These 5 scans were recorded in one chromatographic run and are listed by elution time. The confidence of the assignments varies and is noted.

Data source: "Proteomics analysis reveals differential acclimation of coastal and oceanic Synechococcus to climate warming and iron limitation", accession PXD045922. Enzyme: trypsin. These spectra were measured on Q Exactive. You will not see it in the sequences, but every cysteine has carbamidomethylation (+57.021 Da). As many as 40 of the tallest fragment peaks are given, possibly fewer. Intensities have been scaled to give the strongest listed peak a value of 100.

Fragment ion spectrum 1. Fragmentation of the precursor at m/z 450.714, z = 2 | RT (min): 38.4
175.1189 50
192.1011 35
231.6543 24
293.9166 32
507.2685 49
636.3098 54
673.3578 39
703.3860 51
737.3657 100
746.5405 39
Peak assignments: 175.1189 is y1 +R, 507.2685 is y4 +NFA, 636.3098 is y5 +E, 737.3657 is y6 +T
Candidate: YTENFAR
Match probability: 95%
Not ruled out: none close
PTMs: none
Calculated mass: 899.4137 Da

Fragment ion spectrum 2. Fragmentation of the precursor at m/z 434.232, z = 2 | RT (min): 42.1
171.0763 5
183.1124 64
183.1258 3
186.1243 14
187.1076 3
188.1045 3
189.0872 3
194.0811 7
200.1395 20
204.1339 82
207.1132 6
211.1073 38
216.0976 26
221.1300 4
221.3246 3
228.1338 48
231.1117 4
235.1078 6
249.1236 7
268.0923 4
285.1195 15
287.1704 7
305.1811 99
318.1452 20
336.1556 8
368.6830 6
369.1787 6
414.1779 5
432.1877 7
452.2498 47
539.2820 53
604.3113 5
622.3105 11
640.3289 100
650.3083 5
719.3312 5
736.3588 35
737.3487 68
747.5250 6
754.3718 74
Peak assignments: none
Candidate: no reliable match

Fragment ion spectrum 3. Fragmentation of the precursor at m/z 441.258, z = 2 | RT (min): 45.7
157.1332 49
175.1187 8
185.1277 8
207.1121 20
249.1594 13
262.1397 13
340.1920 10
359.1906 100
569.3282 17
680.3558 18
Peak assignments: 262.1397 is y2 +DK, 359.1906 is y3 +P, 569.3282 is y5 +PL, 185.1277 is b2 +AL, 680.3558 is y6-NH3, 340.1920 is y6-H2O 2+, 157.1332 is a2
Candidate: ALQPLPDK
Match probability: 85%
Not ruled out: none close
PTMs: none
Calculated mass: 880.5018 Da

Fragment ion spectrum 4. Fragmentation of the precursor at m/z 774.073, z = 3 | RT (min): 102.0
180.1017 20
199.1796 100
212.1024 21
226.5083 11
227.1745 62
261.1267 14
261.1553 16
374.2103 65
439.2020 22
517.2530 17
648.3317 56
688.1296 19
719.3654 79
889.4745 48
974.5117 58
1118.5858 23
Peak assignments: none
Candidate: no confident match

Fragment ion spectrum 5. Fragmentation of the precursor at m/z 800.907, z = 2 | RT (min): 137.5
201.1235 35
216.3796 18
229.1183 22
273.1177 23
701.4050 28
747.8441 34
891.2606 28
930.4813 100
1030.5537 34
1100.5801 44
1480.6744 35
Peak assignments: 701.4050 is y5, 930.4813 is y7 +ND, 1100.5801 is y9 +AV, 229.1183 is b2 +VE, 201.1235 is a2, 273.1177 is internal SGQ
Candidate: VESGQAVNDLNWLR
Match probability: 90%
Not ruled out: none close
PTMs: none
Calculated mass: 1599.8005 Da